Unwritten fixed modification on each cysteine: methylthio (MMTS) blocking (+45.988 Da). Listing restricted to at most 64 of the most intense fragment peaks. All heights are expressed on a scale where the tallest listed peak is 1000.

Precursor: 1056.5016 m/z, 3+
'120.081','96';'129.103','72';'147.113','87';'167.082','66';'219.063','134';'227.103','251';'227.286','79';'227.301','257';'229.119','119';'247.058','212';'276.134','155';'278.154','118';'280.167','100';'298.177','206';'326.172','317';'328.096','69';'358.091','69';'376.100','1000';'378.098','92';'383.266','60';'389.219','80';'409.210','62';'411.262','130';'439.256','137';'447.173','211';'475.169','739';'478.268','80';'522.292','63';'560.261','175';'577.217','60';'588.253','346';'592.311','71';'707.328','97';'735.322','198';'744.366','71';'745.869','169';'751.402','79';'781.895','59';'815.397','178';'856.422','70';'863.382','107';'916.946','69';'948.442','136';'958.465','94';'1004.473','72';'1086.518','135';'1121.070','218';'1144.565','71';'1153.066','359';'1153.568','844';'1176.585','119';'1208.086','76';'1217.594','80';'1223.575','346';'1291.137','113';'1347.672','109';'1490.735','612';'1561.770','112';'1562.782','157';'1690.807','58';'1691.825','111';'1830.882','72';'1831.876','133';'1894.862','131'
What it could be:
1. CPEVLFQPSLIGM[Oxidation]EAPGIHETTYNSIMK (confidence 0.99)
PTMs: oxidation on M13
Theoretical neutral mass: 3166.4847 Da
Taxon: Arabidopsis thaliana
Residues the ladder does not order: C1-P2, P8-L10, G12-M13, P16-I18, E20-T21, T22-Y23, S25-I26
Peaks accounted for: [(120.08, "immonium F"), (129.10, "y1-18"), (147.11, "y1"), (219.06, "a2"), (227.10, "internal PE"), (229.12, "internal EV"), (247.06, "b2"), (276.13, "internal FQ"), (278.15, "y2"), (280.17, "internal PSL-18"), (298.18, "internal PSL"), (326.17, "internal PEV"), (358.09, "b3-18"), (376.10, "b3"), (389.22, "internal LFQ"), (411.26, "internal PSLI"), (439.26, "internal PEVL"), (447.17, "a4"), (475.17, "b4"), (478.27, "y4"), (560.26, "a5"), (588.25, "b5"), (592.31, "y5"), (707.33, "a6"), (735.32, "b6"), (745.87, "y13^2+"), (856.42, "y7"), (863.38, "b7"), (1004.47, "y18^2+"), (1086.52, "y9"), (1121.07, "y21-64^2+"), (1153.07, "y21^2+"), (1153.57, "y21^2+ isotope"), (1208.09, "y22-18^2+"), (1223.58, "y10"), (1490.74, "y13"), (1561.77, "y14"), (1562.78, "y14 isotope"), (1690.81, "y15"), (1830.88, "y17-64"), (1831.88, "y17-64 isotope"), (1894.86, "y17")]

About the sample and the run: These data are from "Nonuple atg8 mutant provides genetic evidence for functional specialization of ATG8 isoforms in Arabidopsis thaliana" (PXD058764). Origin (species): Arabidopsis thaliana. Sample details: strain: Col-0; material: seedlings, 7-day-old; extract: streptavidin pull-down of biotinylated proteins, on-bead trypsin digest. Digestion enzyme: trypsin. Instrument used: Orbitrap Exploris 480. Fragmentation used: HCD.